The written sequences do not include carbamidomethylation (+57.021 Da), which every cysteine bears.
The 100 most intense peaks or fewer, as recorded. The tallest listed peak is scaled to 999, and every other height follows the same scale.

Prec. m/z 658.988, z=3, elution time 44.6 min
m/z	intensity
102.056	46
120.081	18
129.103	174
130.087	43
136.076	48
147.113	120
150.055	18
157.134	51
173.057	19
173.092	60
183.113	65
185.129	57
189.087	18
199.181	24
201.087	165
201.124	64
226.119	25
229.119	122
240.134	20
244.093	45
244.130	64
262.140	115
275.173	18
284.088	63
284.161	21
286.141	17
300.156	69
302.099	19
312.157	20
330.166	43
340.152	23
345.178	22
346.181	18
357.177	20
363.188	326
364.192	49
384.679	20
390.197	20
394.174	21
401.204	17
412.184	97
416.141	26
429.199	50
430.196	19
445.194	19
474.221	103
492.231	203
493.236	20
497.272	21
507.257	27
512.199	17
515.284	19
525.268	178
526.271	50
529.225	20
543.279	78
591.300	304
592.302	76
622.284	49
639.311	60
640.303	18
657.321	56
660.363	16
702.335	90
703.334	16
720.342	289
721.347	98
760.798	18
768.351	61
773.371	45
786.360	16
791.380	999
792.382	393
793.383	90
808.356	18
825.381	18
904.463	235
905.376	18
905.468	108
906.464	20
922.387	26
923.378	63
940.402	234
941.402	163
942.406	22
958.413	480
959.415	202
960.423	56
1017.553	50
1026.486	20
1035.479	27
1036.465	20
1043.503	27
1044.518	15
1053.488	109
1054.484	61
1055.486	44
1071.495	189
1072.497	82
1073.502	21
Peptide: EGDKINEGDLIAEVETDK (99%)
Formula: C82H135N21O35
Theoretical neutral mass: 1973.9429 Da
Precursor neutral mass: 1973.942 Da
Order taken from the database: E1-D3, G8-D9
Assigned peaks:
147.11	y1
262.14	y2
363.19	y3
492.23	y4
591.30	y5
720.34	y6
791.38	y7
904.46	y8
1017.55	y9
302.10	b3
430.20	b4
543.28	b5
657.32	b6
786.36	b7
958.41	b9
1071.50	b10
129.10	y1-H2O
130.09	y1-NH3
244.13	y2-H2O
345.18	y3-H2O
173.09	y3-H2O^2+
474.22	y4-H2O
702.34	y6-H2O
773.37	y7-H2O
284.09	b3-H2O
412.18	b4-H2O
525.27	b5-H2O
639.31	b6-H2O
768.35	b7-H2O
384.68	b7-H2O^2+
825.38	b8-H2O
940.40	b9-H2O
1053.49	b10-H2O
102.06	a1
515.28	a5
1043.50	a10
157.13	int IA-CO
173.06	int GD
185.13	int IA
201.09	int AE
201.12	int DL-CO
229.12	int DL
244.09	int NE
286.14	int GDL
300.16	int AEV
312.16	int VET-H2O
330.17	int VET
357.18	int INE
416.14	int NEGD
429.20	int AEVE
445.19	int VETD
364.19	y3 isotope
493.24	y4 isotope
526.27	b5-H2O isotope
592.30	y5 isotope
703.33	y6-H2O isotope
721.35	y6 isotope
792.38	y7 isotope
793.38	y7 2nd isotope
905.47	y8 isotope
906.46	y8 2nd isotope
941.40	b9-H2O isotope
942.41	b9-H2O 2nd isotope
959.42	b9 isotope
960.42	b9 2nd isotope
1054.48	b10-H2O isotope
1055.49	b10-H2O 2nd isotope
1072.50	b10 isotope
1073.50	b10 2nd isotope

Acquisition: The sample: material: SDS-PAGE gel band of immunoprecipitate; treatment: immunoprecipitation with monoclonal antibody; extract: antibody pull-down, in-gel digest. Digest: trypsin. Precursor fragmentation: HCD.